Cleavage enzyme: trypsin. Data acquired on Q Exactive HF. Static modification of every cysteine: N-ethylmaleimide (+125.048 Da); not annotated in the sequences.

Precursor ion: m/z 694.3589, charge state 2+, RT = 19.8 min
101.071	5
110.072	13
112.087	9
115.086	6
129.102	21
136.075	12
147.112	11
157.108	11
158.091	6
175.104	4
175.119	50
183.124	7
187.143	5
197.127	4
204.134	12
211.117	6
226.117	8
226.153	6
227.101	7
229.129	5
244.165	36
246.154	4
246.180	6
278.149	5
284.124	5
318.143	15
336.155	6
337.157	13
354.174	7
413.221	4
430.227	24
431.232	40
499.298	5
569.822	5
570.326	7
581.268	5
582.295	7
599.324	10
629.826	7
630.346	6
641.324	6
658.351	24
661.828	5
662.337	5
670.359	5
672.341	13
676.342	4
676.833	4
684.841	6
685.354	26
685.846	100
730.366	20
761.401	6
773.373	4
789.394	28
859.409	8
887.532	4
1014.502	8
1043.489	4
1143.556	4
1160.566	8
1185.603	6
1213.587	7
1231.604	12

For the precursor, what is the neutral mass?
It comes to 1386.703 Da, via (m/z − 1.00728) × 2.

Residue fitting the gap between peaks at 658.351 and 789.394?
The gap amounts to 131.043; the matching residue is methionine (M) at residue mass 131.040.

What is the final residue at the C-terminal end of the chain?
R, arginine.

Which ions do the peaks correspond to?
m/z 175.119: y(1) +R
m/z 246.154: y(2) +A
m/z 599.324: y(5) +PQQ
m/z 730.366: y(6) +M
m/z 859.409: y(7) +E
m/z 1160.566: y(10) +STI
m/z 1231.604: y(11) +A
m/z 658.351: b(6)
m/z 789.394: b(7) +M
m/z 1014.502: b(9) +PQ
m/z 1213.587: b(11) +QA
m/z 157.108: y(1)-H2O
m/z 158.091: y(1)-NH3
m/z 229.129: y(2)-NH3
m/z 582.295: y(5)-NH3
m/z 1143.556: y(10)-NH3
m/z 211.117: b(2)-NH3
m/z 641.324: b(6)-NH3
m/z 761.401: a(7)
m/z 1185.603: a(11)
m/z 685.354: precursor-H2O^2+
m/z 685.846: precursor-NH3^2+
m/z 226.117: internal-PQ
m/z 354.174: internal-PQQ
m/z 101.071: immonium Q
m/z 112.087: immonium R-NH3

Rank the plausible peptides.
RASTIEMPQQAR
P(correct): 99%